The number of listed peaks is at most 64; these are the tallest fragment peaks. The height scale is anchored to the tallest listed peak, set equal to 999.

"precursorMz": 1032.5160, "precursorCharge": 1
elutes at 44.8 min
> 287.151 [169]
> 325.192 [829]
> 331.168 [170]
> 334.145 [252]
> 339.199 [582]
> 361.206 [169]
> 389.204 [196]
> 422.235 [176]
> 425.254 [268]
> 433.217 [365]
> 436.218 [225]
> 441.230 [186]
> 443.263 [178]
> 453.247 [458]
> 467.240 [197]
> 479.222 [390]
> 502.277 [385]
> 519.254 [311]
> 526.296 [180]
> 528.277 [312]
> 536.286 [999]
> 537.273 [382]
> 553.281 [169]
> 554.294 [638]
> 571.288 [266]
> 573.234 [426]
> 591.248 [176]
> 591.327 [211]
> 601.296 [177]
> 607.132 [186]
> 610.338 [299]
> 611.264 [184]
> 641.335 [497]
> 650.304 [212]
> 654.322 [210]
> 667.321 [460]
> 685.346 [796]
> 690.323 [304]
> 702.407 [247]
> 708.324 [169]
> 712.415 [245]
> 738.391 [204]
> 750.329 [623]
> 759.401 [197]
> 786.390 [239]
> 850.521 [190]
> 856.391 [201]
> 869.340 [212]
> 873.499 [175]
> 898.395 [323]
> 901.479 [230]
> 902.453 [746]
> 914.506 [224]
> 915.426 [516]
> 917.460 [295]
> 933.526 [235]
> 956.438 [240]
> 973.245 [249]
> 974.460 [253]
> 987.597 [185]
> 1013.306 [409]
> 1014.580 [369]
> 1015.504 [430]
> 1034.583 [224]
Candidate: NPIQTMTEV (firm, 99%)
Theoretical neutral mass: 1031.4957 Da; Precursor mass error: +12.6 ppm; Backbone bonds with an ion: 6 of 8; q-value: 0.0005; Source protein: T-complex protein 1 subunit epsilon (CCT5, P48643); Species: Homo sapiens; Precursor neutral mass: 1031.509 Da
Explained peaks:
> 287.151 [169] none
> 325.192 [829] b(3)
> 331.168 [170] none
> 334.145 [252] int TMT
> 339.199 [582] int PIQ
> 361.206 [169] none
> 389.204 [196] none
> 422.235 [176] none
> 425.254 [268] a(4)
> 433.217 [365] none
> 436.218 [225] b(4)-17
> 441.230 [186] none
> 443.263 [178] none
> 453.247 [458] b(4)
> 467.240 [197] none
> 479.222 [390] y(4)
> 502.277 [385] none
> 519.254 [311] none
> 526.296 [180] a(5)
> 528.277 [312] none
> 536.286 [999] b(5)-18
> 537.273 [382] b(5)-17
> 553.281 [169] none
> 554.294 [638] b(5)
> 571.288 [266] int PIQTM
> 573.234 [426] none
> 591.248 [176] none
> 591.327 [211] none
> 601.296 [177] none
> 607.132 [186] none
> 610.338 [299] none
> 611.264 [184] none
> 641.335 [497] none
> 650.304 [212] none
> 654.322 [210] none
> 667.321 [460] b(6)-18
> 685.346 [796] b(6)
> 690.323 [304] y(6)-18
> 702.407 [247] none
> 708.324 [169] y(6)
> 712.415 [245] none
> 738.391 [204] none
> 750.329 [623] none
> 759.401 [197] none
> 786.390 [239] b(7)
> 850.521 [190] none
> 856.391 [201] none
> 869.340 [212] none
> 873.499 [175] none
> 898.395 [323] b(8)-17
> 901.479 [230] none
> 902.453 [746] none
> 914.506 [224] none
> 915.426 [516] b(8)
> 917.460 [295] none
> 933.526 [235] none
> 956.438 [240] none
> 973.245 [249] none
> 974.460 [253] none
> 987.597 [185] none
> 1013.306 [409] none
> 1014.580 [369] none
> 1015.504 [430] parent-17
> 1034.583 [224] none

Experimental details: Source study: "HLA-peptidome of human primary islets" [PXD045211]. The sample originates from Homo sapiens. The peptides under study were measured in the absence of a protease digestion step. Mass spectrometer: timsTOF SCP.